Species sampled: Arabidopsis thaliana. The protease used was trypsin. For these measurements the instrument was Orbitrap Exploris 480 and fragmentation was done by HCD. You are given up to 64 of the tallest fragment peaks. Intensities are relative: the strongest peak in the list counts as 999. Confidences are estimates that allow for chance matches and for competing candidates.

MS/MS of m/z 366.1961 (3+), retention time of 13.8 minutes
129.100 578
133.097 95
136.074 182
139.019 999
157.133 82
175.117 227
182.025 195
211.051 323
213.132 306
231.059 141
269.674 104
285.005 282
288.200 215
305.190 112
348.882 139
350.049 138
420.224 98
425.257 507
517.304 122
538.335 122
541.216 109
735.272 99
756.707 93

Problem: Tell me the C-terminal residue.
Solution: R = arginine.

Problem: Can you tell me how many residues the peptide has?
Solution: The peptide has 9 residues.

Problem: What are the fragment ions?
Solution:
  175.117 y1 +R
  288.200 y2 +L
  425.257 y3 +H
  213.132 y3++
  538.335 y4 +L
  269.674 y4++
  305.190 y5++ +A
  541.216 b5-H2O

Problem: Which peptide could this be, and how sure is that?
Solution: EKDDALHLR
Confidence: confident

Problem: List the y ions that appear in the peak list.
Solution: y1, y2, y3, y4 and y5.

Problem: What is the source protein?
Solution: 23.5 kDa heat shock protein, mitochondrial (HSP23.5, Q9FGM9), residues 115 to 123 (shared; other genes: 3).

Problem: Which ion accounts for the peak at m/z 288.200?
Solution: The m/z 288.200 peak is y2, meaning the last 2 residues (LR), charge 1+.